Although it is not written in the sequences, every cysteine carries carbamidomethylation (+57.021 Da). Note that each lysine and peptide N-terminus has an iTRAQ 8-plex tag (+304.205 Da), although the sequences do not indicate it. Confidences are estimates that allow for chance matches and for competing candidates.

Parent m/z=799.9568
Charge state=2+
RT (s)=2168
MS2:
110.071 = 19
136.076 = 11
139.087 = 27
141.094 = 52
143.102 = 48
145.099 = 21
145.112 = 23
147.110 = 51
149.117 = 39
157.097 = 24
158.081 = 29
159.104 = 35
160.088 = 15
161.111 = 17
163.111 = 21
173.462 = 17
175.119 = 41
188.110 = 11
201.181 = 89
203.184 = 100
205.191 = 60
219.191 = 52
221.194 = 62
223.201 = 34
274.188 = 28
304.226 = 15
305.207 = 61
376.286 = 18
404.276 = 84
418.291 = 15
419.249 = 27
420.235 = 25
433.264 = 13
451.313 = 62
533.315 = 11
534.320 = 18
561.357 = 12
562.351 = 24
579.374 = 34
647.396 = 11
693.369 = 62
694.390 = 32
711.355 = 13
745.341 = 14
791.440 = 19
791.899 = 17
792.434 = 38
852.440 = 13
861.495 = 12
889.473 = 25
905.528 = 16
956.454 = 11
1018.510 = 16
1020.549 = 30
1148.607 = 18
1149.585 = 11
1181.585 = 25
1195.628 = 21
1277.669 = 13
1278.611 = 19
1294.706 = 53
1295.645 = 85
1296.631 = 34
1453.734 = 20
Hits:
1. VSSDVIDQK, near certain, 99%
Mods: only the fixed ones
Precursor mass error: -9.1 ppm
Taxon: Sus scrofa
Observed mass: 1597.899 Da
What each peak is:
a1	376.286
b1	404.276
y1	451.313
y2-NH3	562.351
y2	579.374
b4	693.369
y3	694.390
parent-NH3^2	791.440
b5	792.434
b6	905.528
b7	1020.549
b8	1148.607
y8	1195.628

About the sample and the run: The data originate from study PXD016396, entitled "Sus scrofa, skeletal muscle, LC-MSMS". Source organism: Sus scrofa domesticus. Sample details: run type: fraction series; strain: Duroc x Landrace x Large White crossbred; material: longissimus dorsi skeletal muscle; multiplexed diets: control (1.31% lysine), lysine deficiency (0.83% lysine), lysine rescue, pooled reference; fraction: 8. Digestion of the proteins employed trypsin. Acquired on Orbitrap Fusion with HCD.